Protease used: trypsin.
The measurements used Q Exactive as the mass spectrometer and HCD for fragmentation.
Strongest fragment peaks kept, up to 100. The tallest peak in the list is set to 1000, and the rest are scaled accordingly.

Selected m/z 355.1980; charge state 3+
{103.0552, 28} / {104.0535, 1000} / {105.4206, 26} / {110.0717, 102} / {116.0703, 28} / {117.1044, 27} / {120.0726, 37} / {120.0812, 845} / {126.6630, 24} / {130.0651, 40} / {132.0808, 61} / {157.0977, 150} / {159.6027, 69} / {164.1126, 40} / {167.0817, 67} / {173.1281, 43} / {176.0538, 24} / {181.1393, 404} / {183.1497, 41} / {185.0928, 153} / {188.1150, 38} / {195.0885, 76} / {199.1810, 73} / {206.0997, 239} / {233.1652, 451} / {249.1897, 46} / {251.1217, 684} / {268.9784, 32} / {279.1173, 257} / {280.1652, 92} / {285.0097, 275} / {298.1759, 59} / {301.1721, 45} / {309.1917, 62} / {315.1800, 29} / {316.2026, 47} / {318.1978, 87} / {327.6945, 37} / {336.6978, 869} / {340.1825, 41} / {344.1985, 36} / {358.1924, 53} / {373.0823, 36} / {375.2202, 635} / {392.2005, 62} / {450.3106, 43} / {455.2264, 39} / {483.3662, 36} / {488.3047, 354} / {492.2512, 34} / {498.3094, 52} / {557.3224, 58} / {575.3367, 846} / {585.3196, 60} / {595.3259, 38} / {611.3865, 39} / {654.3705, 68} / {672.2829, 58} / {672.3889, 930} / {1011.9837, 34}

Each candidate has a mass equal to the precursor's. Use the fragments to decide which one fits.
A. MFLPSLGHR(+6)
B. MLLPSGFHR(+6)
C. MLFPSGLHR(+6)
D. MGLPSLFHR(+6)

A

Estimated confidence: confident
Ion assignments: 181.1393 [y1 +R(+6)] | 318.1978 [y2 +H] | 159.6027 [y2(2+)] | 375.2202 [y3 +G] | 188.1150 [y3(2+)] | 488.3047 [y4 +L] | 575.3367 [y5 +S] | 672.3889 [y6 +P] | 336.6978 [y6(2+)] | 279.1173 [b2 +MF] | 392.2005 [b3 +L] | 164.1126 [y1-NH3] | 301.1721 [y2-NH3] | 358.1924 [y3-NH3] | 557.3224 [y5-H2O] | 327.6945 [y6-H2O(2+)] | 251.1217 [a2] | 157.0977 [PS-CO internal] | 167.0817 [PS-H2O internal] | 185.0928 [PS internal] | 195.0885 [GH internal] | 280.1652 [LPS-H2O internal] | 298.1759 [LPS internal] | 104.0535 [immonium M] | 110.0717 [immonium H] | 120.0812 [immonium F]